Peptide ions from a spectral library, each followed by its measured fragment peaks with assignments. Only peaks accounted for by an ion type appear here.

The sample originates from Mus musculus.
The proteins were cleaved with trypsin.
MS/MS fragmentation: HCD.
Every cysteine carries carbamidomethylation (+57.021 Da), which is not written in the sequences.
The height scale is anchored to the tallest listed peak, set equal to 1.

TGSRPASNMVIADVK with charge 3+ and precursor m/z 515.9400
104.053|0.306 "M immonium"
129.102|1.000 "y1-H2O"
130.086|0.194 "y1-NH3"
131.081|0.094 "a2"
141.066|0.115 "b2-H2O"
147.112|0.323 "y1"
159.076|0.161 "b2"
246.181|0.287 "y2"
300.155|0.140 "internal IAD"
361.208|0.070 "y3"
377.185|0.076 "b8-H2O++"
399.223|0.063 "internal VIAD"
432.244|0.147 "y4"
545.328|0.373 "y5"
644.396|0.171 "y6"
743.383|0.065 "a8"
771.373|0.423 "b8"
874.419|0.096 "a9"
902.414|0.229 "b9"
Certainty: confident, 99%